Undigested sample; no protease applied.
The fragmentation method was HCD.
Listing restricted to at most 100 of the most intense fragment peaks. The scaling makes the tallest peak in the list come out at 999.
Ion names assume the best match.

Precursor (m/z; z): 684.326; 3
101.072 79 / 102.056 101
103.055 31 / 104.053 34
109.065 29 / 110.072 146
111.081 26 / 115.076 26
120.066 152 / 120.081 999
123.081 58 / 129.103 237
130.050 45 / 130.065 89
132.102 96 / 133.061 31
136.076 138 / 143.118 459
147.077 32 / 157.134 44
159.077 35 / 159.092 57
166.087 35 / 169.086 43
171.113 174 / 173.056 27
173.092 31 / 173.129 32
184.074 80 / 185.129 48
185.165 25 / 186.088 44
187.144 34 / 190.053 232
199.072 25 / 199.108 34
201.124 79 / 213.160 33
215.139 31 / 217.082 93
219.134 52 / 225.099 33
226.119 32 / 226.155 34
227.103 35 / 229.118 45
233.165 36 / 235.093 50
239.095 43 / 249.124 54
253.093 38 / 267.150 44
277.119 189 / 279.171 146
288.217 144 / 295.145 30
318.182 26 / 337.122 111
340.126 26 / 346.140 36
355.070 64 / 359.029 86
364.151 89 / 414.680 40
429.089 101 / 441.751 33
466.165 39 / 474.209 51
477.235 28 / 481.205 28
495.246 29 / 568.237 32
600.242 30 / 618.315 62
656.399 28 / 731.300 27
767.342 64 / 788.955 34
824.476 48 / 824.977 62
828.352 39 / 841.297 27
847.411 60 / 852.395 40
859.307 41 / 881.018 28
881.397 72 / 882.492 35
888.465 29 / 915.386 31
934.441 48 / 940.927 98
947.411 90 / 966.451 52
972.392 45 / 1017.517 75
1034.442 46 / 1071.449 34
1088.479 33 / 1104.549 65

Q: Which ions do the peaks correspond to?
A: 102.056 -> y1-H2O, 110.072 -> H immonium, 120.066 -> y1, 120.081 -> F immonium, 136.076 -> Y immonium, 143.118 -> a2, 159.092 -> W immonium, 171.113 -> b2, 201.124 -> internal DL-CO, 217.082 -> y2-H2O, 225.099 -> internal SH, 229.118 -> internal DL, 235.093 -> y2, 253.093 -> internal HD, 318.182 -> b3, 340.126 -> internal SHD, 474.209 -> y8++, 481.205 -> internal HDLD, 600.242 -> internal PYSHD, 852.395 -> b14++, 888.465 -> b7, 940.927 -> y15++, 947.411 -> y8, 966.451 -> b16++, 1017.517 -> b8, 1034.442 -> y9, 1104.549 -> b9

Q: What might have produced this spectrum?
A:
#1 AVFLRDWESPYSHDLDT, 99%

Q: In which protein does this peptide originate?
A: 5'-3' exonuclease PLD3 (Pld3, O35405), residues 460 to 476; it is shared, with other genes numbering 1.

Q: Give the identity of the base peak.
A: The peak at m/z 120.081 is F immonium: the immonium ion of phenylalanine.

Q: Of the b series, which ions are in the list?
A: b2, b3, b7, b8, b9, b14 and b16.